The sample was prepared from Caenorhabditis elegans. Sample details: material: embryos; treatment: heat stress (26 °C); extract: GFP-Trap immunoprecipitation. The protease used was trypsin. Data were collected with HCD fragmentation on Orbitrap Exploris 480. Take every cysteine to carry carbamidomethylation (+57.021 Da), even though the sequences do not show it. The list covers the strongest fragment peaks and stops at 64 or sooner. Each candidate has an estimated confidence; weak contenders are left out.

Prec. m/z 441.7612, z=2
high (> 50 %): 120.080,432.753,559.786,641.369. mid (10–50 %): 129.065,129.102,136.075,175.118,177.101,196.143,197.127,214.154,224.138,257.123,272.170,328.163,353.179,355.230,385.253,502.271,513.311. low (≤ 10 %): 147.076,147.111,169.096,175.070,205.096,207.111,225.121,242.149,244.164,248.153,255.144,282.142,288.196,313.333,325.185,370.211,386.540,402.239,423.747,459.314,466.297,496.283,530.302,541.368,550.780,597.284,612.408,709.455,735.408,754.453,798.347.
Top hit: QIGAQIPR - confident
Mods: none; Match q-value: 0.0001; Protein: MoaB/Mog domain-containing protein (moc-1, G5EGH2); Protein's organism: Caenorhabditis elegans; Precursor neutral mass: 881.508 Da; Order not fixed by the main ion series: G3-A4
Fragment matches: 641.369 = y6, 432.753 = prec-18^2, 272.170 = y2, 214.154 = a2, 129.065 = internal GA, 513.311 = y4, 257.123 = internal GAQ, 385.253 = y3, 175.118 = y1, 353.179 = b4-17, 224.138 = b2-18, 496.283 = y4-17, 225.121 = b2-17, 282.142 = b3-17, 255.144 = y2-17, 754.453 = y7, 242.149 = b2